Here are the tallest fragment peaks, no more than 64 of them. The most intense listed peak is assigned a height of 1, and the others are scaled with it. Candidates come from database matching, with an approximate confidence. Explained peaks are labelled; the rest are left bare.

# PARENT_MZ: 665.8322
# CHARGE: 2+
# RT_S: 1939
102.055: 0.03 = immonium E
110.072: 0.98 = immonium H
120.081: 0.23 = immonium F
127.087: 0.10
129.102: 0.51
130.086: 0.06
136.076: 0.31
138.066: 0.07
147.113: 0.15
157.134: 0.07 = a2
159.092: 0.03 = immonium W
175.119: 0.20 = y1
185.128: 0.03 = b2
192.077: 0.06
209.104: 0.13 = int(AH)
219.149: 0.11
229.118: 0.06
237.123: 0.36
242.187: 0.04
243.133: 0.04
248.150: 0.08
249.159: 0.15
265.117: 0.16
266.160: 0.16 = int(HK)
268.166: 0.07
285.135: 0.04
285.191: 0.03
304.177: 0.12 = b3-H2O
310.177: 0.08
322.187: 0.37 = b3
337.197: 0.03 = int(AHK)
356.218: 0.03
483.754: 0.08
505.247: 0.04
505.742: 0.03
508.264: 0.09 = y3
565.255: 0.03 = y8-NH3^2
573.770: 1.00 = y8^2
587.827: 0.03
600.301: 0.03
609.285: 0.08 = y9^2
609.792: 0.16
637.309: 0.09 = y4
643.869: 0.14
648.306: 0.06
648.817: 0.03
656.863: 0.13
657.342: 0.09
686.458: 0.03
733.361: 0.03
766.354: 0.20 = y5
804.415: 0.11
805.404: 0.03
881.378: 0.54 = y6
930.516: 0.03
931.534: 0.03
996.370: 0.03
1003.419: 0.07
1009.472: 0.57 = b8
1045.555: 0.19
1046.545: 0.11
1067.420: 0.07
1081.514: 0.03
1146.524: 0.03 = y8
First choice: LAHKDEEWFR, 99%
Mods: none; Elemental formula: C61H87N17O17; Mass error: +2.5 ppm; Cleavages seen: 9 of 9; Protein match: Serrate RNA effector molecule homolog (SRRT, Q9BXP5); Residues: 189-198; Protein's organism: Homo sapiens; Residues the ladder does not order: none

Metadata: The sample analysed here came from Homo sapiens. Recorded for this sample: strain: LoVo. Fragment ions were generated by HCD.